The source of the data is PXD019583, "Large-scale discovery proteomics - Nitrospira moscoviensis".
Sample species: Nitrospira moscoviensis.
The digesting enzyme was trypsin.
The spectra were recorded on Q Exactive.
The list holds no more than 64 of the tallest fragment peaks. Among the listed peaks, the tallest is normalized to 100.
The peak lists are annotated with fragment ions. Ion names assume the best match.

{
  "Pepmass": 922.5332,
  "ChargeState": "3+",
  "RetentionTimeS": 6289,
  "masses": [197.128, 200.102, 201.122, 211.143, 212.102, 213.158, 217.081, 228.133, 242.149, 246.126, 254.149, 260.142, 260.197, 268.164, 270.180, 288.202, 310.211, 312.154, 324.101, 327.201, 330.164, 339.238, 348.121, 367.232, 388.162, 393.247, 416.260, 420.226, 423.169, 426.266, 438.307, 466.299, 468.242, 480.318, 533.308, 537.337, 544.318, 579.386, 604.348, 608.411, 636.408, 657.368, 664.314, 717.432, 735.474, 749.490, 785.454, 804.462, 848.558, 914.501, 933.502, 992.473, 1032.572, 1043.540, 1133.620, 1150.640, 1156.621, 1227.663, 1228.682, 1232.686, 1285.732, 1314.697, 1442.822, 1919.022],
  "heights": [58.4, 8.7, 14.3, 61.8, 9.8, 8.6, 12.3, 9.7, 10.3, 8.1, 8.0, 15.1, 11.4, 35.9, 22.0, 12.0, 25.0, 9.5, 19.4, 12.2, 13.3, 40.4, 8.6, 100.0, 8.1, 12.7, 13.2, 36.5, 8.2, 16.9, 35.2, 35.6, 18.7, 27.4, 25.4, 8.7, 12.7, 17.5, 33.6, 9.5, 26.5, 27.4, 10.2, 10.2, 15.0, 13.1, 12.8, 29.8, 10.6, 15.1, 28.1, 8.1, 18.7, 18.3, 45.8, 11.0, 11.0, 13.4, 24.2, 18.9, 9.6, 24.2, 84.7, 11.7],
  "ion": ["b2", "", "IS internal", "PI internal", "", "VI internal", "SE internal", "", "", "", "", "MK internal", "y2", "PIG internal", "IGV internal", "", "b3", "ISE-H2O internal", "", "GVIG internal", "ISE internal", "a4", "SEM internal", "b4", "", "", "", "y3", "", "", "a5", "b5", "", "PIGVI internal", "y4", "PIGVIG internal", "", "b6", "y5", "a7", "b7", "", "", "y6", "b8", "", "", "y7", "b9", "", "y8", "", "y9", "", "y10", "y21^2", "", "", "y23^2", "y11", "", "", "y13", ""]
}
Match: VPIGVIGVISEMKPLVTVESIALC(cam)LK - 0.99
Modifications: carbamidomethylation on C24
Elemental formula: C126H221N29O35S2
Calculated mass: 2764.5846 Da
Precursor error: -2.5 ppm
Matched intensity: 74%
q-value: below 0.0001
Protein: Gamma-glutamyl phosphate reductase (proA, A0A0K2GAX5)
Residues: 125-150
Residues the ladder does not order: V1-P2, S10-K13, P14-L15, L25-K26